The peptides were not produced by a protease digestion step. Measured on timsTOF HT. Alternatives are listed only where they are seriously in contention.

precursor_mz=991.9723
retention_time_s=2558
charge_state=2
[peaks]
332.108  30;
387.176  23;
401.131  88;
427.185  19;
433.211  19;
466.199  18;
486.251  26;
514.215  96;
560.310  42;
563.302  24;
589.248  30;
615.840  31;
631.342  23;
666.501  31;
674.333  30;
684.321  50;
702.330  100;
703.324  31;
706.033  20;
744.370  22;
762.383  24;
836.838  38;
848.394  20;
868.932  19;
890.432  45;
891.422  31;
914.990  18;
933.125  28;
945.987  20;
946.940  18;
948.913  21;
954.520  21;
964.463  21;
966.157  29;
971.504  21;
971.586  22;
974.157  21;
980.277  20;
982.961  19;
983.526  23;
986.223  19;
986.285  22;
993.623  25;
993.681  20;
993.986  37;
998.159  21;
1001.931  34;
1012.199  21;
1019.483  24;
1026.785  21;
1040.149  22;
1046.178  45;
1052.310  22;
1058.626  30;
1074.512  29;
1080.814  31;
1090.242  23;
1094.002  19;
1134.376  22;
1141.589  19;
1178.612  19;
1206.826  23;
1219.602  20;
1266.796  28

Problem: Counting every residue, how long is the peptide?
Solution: A total of 18 residues.

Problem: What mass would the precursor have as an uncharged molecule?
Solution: By the relation M = (m/z − 1.00728) × 2, M is 1981.930 Da.

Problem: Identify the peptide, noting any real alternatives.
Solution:
  DSESIGIYVQEMAKLDAN, probability 0.99

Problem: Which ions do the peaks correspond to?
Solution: 332.108: b3; 401.131: b4-18; 514.215: b5-18; 560.310: y5; 589.248: b6; 631.342: y6; 674.333: a7; 684.321: b7-18; 702.330: b7; 744.370: y7-18; 762.383: y7; 890.432: b16^2; 891.422: y8; 964.463: b9; 982.961: prec-18^2; 1019.483: y9; 1074.512: b10-18